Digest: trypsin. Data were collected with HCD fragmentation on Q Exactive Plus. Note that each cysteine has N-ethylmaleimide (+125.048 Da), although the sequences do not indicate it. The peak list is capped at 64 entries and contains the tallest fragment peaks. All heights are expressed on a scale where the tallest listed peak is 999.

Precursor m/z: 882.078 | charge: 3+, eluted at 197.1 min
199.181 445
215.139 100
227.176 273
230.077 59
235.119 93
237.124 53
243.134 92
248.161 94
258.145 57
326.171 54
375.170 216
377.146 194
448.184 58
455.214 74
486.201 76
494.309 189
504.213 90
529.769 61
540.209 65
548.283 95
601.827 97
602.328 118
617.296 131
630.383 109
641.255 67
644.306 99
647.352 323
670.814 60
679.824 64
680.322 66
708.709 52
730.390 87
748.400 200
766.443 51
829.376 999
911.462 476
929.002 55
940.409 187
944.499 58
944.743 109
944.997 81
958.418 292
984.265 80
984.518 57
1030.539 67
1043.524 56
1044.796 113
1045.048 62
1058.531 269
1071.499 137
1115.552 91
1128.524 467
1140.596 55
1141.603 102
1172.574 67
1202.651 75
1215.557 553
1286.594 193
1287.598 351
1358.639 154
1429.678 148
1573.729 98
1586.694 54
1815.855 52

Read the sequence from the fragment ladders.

Precursor at m/z 882.078 and 3+, hence neutral mass 2643.212 Da.

y series, C-terminal end first, starting from the mass of water plus a proton (19.018):
y2 375.170: +356.152 = a mass that would fit C(+125.05) + K
y3 504.213: +129.043 = E
y4 617.296: +113.083 = L/I
y6 829.376: +212.080 = a mass that would fit D + P
y7 958.418: +129.042 = E
y8 1071.499: +113.081 = L/I
y9 1128.524: +57.025 = G
y10 1215.557: +87.033 = S
y11 1286.594: +71.037 = A
y? 1586.694: +300.100 = unidentified residues
Step from the final y ion to the whole peptide (MH+): 1057.53 = unidentified residues

b ions: N-terminus first, starting mass one proton (1.007):
b? 548.283: +547.276 = unidentified residues
b? 647.352: +99.069 = V
b? 748.400: +101.048 = T
b? 911.462: +163.062 = Y
b? 1058.531: +147.069 = F
b? 1115.552: +57.021 = G
b? 1172.574: +57.022 = G
b? 1287.598: +115.024 = D
b? 1358.639: +71.041 = A
b? 1429.678: +71.039 = A
b? 1573.729: +144.051 = a mass that would fit G + S
b? 1815.855: +242.126 = a mass that would fit E + L/I, or K + N

So far the sequence reads (547.276 Da)VTYFGGDAASGLE(212.080 Da)LE(356.152 Da), with masses in place of the unread parts. Read L as L or I.

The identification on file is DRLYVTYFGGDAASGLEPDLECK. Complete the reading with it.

The gap of 547.276 is DRLY, calculated 547.275.
The gap of 212.080 is PD, calculated 212.080.
The gap of 356.152 is C[Nethylmaleimide]K, calculated 356.152.
Its calculated mass is 2643.216 Da, and the precursor gives 2643.212.

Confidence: 0.99
Peak identities: 375.170 y2 | 504.213 y3 | 617.296 y4 | 829.376 y6 | 958.418 y7 | 1071.499 y8 | 1128.524 y9 | 1215.557 y10 | 1286.594 y11 | 1586.694 y15 | 548.283 b4 | 647.352 b5 | 748.400 b6 | 911.462 b7 | 1058.531 b8 | 529.769 b8²⁺ | 1115.552 b9 | 1172.574 b10 | 1287.598 b11 | 644.306 b11²⁺ | 1358.639 b12 | 679.824 b12²⁺ | 1429.678 b13 | 1573.729 b15 | 1815.855 b17 | 486.201 y3-H2O | 940.409 y7-H2O | 730.390 b6-H2O | 670.814 b12-H2O²⁺ | 1030.539 a8 | 215.139 internal-LE-CO | 230.077 internal-GGD | 243.134 internal-LE | 258.145 internal-SGL | 326.171 internal-PDL | 377.146 internal-FGGD | 455.214 internal-LEPD | 680.322 b12²⁺+i